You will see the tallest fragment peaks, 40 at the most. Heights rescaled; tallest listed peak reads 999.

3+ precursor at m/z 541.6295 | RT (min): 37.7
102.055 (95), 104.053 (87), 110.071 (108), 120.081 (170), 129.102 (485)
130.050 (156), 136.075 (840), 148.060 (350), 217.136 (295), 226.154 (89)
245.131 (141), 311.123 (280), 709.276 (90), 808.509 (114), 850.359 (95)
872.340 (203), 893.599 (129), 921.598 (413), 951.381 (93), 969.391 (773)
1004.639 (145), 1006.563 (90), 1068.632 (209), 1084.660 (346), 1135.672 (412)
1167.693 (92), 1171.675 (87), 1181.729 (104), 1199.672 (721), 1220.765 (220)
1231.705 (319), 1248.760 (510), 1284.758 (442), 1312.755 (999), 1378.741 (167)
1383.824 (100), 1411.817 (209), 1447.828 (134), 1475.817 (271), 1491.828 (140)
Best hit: MLM[+15.9949]PKKNRIAIYE (98%)
Calculated mass: 1621.8684 Da | Protein: Small ribosomal subunit protein eS10 (RPS10, P46783) | Position in protein: 1-13
Explained peaks:
148.06  y1 +E
311.12  y2 +Y
1006.56  y8
1231.71  y10 +PK
1378.74  y11 +M[+15.9949]
1491.83  y12 +L
245.13  b2 +ML
1199.67  b10
1312.76  b11 +I
1475.82  b12 +Y
130.05  y1-H2O
1135.67  b10-CH4SO
1248.76  b11-CH4SO
1411.82  b12-CH4SO
217.14  a2
1171.68  a10
1284.76  a11
1447.83  a12
226.15  int. PK
102.06  E immonium
104.05  M immonium
136.08  Y immonium

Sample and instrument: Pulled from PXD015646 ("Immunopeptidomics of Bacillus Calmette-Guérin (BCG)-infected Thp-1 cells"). Experimental condition: organism: Homo sapiens infected with Mycobacterium bovis BCG; strain: THP-1; material: macrophage-like cells (PMA-differentiated); treatment: infection with BCG-GFP; extract: HLA class I-bound peptides (W6/32 immunoprecipitation); fraction: pooled even HPLC fractions. Enzyme field: none; sample not digested. Acquisition was done on Orbitrap Fusion Lumos.